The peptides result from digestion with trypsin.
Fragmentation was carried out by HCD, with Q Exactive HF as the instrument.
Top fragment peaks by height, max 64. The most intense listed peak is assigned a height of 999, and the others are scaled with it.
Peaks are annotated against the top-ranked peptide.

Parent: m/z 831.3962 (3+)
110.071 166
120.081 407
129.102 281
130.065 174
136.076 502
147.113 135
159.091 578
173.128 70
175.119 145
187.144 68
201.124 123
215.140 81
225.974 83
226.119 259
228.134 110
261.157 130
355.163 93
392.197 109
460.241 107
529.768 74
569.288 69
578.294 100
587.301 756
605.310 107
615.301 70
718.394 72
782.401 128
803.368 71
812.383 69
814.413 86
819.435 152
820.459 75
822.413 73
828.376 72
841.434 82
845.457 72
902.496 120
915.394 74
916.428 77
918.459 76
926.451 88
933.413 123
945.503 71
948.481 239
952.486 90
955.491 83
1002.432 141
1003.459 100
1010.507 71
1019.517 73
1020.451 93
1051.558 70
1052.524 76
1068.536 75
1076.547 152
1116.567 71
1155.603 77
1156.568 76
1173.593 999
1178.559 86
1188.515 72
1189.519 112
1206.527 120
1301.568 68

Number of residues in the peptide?
A total of 23 residues.

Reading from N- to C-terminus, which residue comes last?
Residue: lysine (K).

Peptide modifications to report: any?
None to report.

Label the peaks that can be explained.
147.11: y1 +K, 261.16: y2 +N, 392.20: y3 +M, 605.31: y5 +NV, 718.39: y6 +L, 819.44: y7 +T, 948.48: y8 +E, 1076.55: y9 +Q, 1173.59: y10 +P, 587.30: y10²⁺, 933.41: b10, 1206.53: b12 +SW, 129.10: y1-H2O, 529.77: y9-H2O²⁺, 1155.60: y10-H2O, 1156.57: y10-NH3, 578.29: y10-H2O²⁺, 915.39: b10-H2O, 1002.43: b11-H2O, 1188.52: b12-H2O, 1301.57: b13-H2O, 173.13: int(IS-CO), 187.14: int(TL-CO), 201.12: int(IS), 215.14: int(TL), 226.12: int(PQ), 228.13: int(LN), 355.16: int(PQE), 159.09: immonium W

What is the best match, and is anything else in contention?
1. GTGGMSDVDISWIPQETLNVMNK (almost certain)

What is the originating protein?
Translocon-associated protein subunit alpha (LOC118309817, A0A2U9BGF6), residues 245 to 267; it is shared, with other genes numbering 1.

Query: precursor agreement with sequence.
The error is -2.2 ppm, given a calculated m/z of 831.3980.

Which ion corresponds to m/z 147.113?
m/z 147.113 is due to y1, that is, the last residue (K), charge 1+.